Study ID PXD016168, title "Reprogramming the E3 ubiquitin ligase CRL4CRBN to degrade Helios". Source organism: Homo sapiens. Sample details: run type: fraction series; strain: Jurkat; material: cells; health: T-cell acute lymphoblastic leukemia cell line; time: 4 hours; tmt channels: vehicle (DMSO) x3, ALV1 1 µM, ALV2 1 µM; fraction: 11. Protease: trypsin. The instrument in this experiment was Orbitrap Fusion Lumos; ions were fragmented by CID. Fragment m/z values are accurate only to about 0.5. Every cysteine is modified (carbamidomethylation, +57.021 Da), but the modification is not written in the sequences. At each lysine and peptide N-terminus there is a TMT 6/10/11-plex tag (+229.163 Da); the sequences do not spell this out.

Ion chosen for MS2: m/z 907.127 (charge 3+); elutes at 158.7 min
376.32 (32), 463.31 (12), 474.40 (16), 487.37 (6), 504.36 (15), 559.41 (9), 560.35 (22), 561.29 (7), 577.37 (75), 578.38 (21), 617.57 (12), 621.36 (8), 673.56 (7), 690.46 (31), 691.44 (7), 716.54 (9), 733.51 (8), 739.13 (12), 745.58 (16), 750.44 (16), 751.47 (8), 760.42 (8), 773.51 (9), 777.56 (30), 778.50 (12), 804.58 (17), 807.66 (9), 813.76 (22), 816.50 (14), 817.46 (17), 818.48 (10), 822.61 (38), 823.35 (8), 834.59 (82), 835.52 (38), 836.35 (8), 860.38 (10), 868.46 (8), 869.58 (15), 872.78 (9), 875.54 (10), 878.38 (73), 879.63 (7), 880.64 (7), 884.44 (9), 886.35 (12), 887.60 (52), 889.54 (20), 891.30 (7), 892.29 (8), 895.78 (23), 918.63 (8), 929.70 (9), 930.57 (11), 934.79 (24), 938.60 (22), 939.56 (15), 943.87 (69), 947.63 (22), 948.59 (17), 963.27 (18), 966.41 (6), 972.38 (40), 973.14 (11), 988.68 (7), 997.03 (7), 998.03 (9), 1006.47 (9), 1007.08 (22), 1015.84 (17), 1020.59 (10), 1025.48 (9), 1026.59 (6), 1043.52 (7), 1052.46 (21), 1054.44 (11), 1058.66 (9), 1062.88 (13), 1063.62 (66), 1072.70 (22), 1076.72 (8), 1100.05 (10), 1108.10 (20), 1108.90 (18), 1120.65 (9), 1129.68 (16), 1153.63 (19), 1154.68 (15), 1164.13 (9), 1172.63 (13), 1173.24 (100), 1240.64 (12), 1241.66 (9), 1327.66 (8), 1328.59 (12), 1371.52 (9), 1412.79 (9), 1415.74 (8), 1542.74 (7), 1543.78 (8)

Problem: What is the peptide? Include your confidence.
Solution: PFFEGMSQSSSQTEIGSLNSK, almost certain, 99%

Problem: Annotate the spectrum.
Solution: y1 = 376.32; y2 = 463.31; b2 or y7^2 = 474.40; y3-H2O = 559.41; y3-NH3 = 560.35; y3-NH3 M+1 = 561.29; y3 = 577.37; y3 M+1 = 578.38; b3 = 621.36; y4-NH3 = 673.56; y4 = 690.46; y4 M+1 = 691.44; b4 = 750.44; b4 M+1 = 751.47; y5 = 777.56; y5 M+1 = 778.50; y6-H2O = 816.50; y6-NH3 = 817.46; y6-NH3 M+1 = 818.48; b13^2 = 822.61; y6 = 834.59; y6 M+1 = 835.52; y7-NH3 = 930.57; b6 = 938.60; b6 M+1 = 939.56; b15^2 = 943.87; y7 = 947.63; y7 M+1 = 948.59; b16^2 = 972.38; b7 = 1025.48; b7 M+1 = 1026.59; y8-H2O = 1058.66; y8 = 1076.72; b8 = 1153.63; b8 M+1 = 1154.68; b20^2 = 1172.63; b9 = 1240.64; b9 M+1 = 1241.66; b10 = 1327.66; b12 = 1542.74

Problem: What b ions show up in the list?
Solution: b3, b4, b6, b7, b8, b9, b10, b12, b13, b15, b16 and b20.

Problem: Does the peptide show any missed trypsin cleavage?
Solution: No missed cleavages.

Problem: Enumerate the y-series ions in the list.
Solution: y1, y2, y3, y4, y5, y6, y7 and y8.